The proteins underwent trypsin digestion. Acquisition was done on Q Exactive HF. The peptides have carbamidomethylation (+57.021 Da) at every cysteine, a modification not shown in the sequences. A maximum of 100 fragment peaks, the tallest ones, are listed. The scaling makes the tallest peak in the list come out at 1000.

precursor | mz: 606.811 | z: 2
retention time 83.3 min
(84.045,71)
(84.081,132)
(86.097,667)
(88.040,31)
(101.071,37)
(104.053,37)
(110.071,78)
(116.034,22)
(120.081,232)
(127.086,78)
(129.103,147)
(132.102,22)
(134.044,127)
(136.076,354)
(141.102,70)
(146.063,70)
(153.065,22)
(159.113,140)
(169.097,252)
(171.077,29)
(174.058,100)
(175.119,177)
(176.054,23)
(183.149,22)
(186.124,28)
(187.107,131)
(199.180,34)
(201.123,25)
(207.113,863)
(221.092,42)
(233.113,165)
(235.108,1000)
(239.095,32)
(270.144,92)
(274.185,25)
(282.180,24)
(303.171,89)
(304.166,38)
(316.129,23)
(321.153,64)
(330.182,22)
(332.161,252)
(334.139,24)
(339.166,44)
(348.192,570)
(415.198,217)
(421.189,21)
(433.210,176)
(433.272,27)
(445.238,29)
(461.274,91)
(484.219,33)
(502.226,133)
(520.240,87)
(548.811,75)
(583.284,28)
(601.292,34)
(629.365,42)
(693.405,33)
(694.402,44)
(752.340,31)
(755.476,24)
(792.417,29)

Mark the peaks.
235.108: b2
207.113: a2
86.097: immonium L/I
348.192: b3
136.076: immonium Y
169.097: int. PA
332.161: int. PAY
120.081: immonium F
433.210: int. PAYT
233.113: y2
159.113: int. SV-CO
187.107: int. SV
134.044: y1
461.274: b4
520.240: int. PAYTS
141.102: int. PA-CO
629.365: b6
88.040: immonium D
752.340: y7
792.417: b7
282.180: int. LPA
330.182: b3-H2O
116.034: y1-H2O
421.189: y4

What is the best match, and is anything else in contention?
{"SFLLPAYTSVD": 0.99}